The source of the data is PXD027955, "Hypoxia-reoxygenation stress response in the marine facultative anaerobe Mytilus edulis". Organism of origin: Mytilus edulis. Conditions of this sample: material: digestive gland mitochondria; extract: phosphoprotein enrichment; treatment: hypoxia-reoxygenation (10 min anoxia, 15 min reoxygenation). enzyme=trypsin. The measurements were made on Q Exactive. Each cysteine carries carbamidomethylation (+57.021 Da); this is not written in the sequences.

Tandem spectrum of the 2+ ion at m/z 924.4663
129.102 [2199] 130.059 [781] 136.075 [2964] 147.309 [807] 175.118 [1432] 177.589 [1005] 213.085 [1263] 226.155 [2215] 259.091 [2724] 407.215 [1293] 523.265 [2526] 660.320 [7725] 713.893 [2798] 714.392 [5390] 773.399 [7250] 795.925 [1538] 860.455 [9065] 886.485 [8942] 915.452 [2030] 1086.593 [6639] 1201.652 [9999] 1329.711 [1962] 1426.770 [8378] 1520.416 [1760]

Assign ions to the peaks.
175.118 y1, 523.265 y4, 660.320 y5, 773.399 y6, 886.485 y7, 1086.593 y9, 1329.711 y11, 1426.770 y12, 713.893 y12²⁺, 259.091 b2, 915.452 precursor-H2O²⁺, 226.155 int PK, 136.075 imm Y

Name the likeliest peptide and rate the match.
1. EEYPKDTVILHQYGR	confident, 99%

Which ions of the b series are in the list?
b2.

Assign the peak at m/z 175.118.
The peak at m/z 175.118 belongs to y1, i.e. the last residue (R), charge 1+.

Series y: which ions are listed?
y1, y4, y5, y6, y7, y9, y11 and y12.